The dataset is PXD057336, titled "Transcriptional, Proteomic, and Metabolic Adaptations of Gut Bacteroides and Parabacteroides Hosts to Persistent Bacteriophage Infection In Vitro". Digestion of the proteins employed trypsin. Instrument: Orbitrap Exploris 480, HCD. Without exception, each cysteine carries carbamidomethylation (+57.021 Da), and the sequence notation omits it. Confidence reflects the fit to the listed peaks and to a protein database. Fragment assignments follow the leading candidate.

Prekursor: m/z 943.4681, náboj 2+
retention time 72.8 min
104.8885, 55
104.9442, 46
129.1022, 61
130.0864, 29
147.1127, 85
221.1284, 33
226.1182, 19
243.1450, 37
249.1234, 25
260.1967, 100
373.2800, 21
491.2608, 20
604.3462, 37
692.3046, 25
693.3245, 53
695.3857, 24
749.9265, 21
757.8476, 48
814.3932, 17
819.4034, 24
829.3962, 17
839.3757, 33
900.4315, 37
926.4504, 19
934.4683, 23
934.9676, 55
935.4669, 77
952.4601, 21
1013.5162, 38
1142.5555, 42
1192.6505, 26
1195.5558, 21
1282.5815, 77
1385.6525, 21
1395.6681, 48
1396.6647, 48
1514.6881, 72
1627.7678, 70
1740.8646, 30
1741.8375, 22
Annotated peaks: 147.1127 (y1 +K); 260.1967 (y2 +L); 692.3046 (y6); 839.3757 (y7 +F); 952.4601 (y8 +I); 1195.5558 (y10 +NE); 1282.5815 (y11 +S); 1395.6681 (y12 +I); 819.4034 (y14 2+ +NK); 249.1234 (b2 +TF); 491.2608 (b4 +NK); 604.3462 (b5 +I); 934.4683 (b8 +SNE); 1396.6647 (b12); 129.1022 (y1-H2O); 130.0864 (y1-NH3); 221.1284 (a2); 243.1450 (NK internal)
Potential peptides:
  TFNKISNEIFSDDDLK, 45%
  TFNKLSNEIFSDDDLK, 45%
I/L variants: identical fragment masses.
Likely interfering peptide: SWDRVNAALENEEIIK/2 at m/z 943.98, with 373.2800 (y3); 829.3962 (b7); 900.4315 (b8); 1013.5162 (b9); 1142.5555 (b10); 1385.6525 (b12); 1514.6881 (b13); 1627.7678 (b14); 1740.8646 (b15)